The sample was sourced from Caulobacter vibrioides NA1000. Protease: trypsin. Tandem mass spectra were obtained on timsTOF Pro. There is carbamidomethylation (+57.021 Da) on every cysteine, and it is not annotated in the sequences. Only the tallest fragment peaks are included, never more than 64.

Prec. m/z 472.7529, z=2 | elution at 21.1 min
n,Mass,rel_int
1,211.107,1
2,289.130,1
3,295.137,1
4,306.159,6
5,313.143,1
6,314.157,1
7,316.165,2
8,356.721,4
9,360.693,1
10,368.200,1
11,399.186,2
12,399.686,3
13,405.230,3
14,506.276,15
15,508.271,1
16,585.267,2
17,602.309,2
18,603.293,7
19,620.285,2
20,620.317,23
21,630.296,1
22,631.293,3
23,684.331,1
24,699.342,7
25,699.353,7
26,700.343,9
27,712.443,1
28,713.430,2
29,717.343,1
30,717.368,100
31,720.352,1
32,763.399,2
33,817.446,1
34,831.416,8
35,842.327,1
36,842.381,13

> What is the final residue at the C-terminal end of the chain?
Arginine, written R.

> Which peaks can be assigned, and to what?
211.107 b_2-NH3
289.130 y_2-NH3
306.159 y_2
405.230 y_3
506.276 y_4
602.309 y_5-H2O
603.293 y_5-NH3
620.317 y_5
699.353 y_6-H2O
700.343 y_6-NH3
717.368 y_6
831.416 y_7

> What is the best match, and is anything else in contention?
1. LNPNTVMR, firm, 99%